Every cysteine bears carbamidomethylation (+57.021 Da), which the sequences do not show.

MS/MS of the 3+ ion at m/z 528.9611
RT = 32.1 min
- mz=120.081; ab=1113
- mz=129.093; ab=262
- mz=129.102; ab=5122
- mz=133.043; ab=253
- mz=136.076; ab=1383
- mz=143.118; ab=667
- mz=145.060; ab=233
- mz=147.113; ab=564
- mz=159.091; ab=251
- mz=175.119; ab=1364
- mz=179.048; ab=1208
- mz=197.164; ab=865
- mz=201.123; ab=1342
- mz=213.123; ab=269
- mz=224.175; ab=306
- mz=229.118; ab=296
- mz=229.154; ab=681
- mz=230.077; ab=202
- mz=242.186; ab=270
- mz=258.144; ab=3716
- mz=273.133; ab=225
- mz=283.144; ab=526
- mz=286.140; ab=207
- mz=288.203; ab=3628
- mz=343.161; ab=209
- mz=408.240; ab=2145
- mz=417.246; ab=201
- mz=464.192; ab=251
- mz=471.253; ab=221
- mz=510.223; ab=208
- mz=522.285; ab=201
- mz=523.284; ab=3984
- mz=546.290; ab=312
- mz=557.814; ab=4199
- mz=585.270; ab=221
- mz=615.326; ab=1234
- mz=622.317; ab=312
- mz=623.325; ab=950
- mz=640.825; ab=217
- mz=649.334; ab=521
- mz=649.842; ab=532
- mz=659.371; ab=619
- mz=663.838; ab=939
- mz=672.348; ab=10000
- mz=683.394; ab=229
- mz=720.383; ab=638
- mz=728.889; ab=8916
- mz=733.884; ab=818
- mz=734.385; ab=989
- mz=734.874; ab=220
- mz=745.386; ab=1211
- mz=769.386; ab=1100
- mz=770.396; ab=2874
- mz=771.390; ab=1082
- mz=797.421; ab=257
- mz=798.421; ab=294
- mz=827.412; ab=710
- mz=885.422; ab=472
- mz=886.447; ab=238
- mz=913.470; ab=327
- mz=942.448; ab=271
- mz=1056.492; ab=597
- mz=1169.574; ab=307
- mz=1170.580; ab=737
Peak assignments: y1 +R 175.119, y2 +L 288.203, y3 +E 417.246, y4 +E 546.290, y5 +L 659.371, y6²⁺ +R 408.240, y9²⁺ +ALD 557.814, y10²⁺ +D 615.326, y11²⁺ +N 672.348, y12²⁺ +L 728.889, b2 +KL 242.186, b4 +ND 471.253, b7 +ALD 770.396, b11²⁺ 649.334, y7-NH3 913.470, y11-NH3²⁺ 663.838, y12-NH3²⁺ 720.383, b2-H2O 224.175, b11-NH3²⁺ 640.825, parent-NH3³⁺ 523.284, internal LD-CO 201.123, internal LD 229.118, internal ND 230.077, internal LND 343.161
Best match: KLNDALDRLEELR
P(correct): 0.99
Modifications: none
Monoisotopic mass: 1583.8631 Da
Mass error: -1.0 ppm
Precursor neutral mass: 1583.861 Da
Order not shown by the fragments: A5-D7

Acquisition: Organism(s): Homo sapiens. Note that fragmentation was by HCD.